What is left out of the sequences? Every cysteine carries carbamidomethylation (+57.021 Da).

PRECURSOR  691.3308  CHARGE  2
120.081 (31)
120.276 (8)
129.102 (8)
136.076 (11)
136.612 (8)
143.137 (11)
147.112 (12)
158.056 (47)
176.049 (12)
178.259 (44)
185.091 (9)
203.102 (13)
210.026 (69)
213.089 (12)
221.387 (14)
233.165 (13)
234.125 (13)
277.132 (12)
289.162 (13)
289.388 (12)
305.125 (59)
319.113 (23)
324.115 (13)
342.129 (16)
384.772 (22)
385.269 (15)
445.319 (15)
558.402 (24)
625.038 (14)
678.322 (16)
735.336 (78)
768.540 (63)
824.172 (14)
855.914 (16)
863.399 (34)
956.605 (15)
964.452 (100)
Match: [Carbamyl]-NFITQGPYENR
Match probability: 90%
Runners-up: none close
PTMs: carbamylation on the N-terminus | Share of listed intensity explained: 44% | Cleavages seen: 7 of 10 | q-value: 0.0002 | Precursor neutral mass: 1380.647 Da | Residues whose order the peaks leave open: I3-T4, P7-Y8, N10-R11
Marked peaks: y2 = 289.162, y5 = 678.322, y6 = 735.336, y7 = 863.399, b1 = 158.056, b2 = 305.125, b8 = 964.452, a2 = 277.132, imm F = 120.081, imm Y = 136.076

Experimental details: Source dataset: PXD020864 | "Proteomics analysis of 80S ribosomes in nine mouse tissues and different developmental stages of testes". Species: Mus musculus. Experimental condition: material: brain; time: adult; extract: 80S ribosome (monosome) proteins. Digested with trypsin. How were the spectra acquired? On Orbitrap Fusion Lumos, using HCD.